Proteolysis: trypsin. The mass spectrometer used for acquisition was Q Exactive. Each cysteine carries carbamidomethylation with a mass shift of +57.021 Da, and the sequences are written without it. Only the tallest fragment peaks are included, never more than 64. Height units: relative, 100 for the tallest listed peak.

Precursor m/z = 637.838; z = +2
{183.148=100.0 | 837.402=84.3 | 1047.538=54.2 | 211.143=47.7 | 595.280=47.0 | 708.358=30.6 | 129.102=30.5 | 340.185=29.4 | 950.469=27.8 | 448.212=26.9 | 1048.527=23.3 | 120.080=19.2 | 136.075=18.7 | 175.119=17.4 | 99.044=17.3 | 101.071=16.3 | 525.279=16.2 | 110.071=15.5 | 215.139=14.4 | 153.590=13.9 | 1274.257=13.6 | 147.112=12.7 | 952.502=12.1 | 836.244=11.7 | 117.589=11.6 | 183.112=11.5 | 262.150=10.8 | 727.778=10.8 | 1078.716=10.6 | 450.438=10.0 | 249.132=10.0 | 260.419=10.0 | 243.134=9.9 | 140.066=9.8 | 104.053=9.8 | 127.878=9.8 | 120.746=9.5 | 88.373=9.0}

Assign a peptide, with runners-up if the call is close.
GAVPIELFGESR - very strong, 99%

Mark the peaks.
a2 at 101.071 | Imm-F at 120.080 | y1 at 175.119 | y2 at 262.150 | internal PIE at 340.185 | y4 at 448.212 | y5 at 595.280 | y6 at 708.358 | y7 at 837.402 | y9 at 1047.538

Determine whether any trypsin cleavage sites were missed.
No missed cleavages.

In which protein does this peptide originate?
maltose alpha-D-glucosyltransferase (treS, A0A0K2GH45), residues 508 to 519.

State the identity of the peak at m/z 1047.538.
For m/z 1047.538, the assignment is y9: the last 9 residues (PIELFGESR), charge 1+.